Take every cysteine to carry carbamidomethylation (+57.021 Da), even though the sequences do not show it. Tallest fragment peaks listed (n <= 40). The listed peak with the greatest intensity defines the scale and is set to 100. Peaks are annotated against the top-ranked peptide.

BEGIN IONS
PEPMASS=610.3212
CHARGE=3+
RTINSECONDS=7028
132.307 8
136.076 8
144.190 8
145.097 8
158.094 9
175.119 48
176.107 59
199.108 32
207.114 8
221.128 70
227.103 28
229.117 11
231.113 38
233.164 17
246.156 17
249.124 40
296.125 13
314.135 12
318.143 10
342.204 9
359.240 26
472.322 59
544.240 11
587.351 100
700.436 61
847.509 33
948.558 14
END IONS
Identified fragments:
y1-NH3+: 158.09
y1+: 175.12
internal-TP: 199.11
a2+: 221.13
internal-PE: 227.10
internal-ID: 229.12
b2-H2O+: 231.11
y2+: 246.16
b2+: 249.12
internal-PES-H2O: 296.13
internal-PES: 314.14
y6-NH3++: 342.20
y3+: 359.24
y4+: 472.32
y5+: 587.35
y6+: 700.44
y7+: 847.51
y8+: 948.56
Best hit: FTATPESFTFIDLIAR
Assignment confidence: 0.99
Next best: nothing close
Formula: C86H129N19O25; Monoisotopic mass: 1827.9407 Da; Precursor mass error: +0.6 ppm; Explained intensity: 82%; Bonds covered: 9 of 15; Precursor neutral mass: 1827.942 Da

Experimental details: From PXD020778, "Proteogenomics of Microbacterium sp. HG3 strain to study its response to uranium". Sample: Microbacterium sp. The sample: strain: HG3. Proteolysis: trypsin. Instrument for these spectra: Q Exactive HF.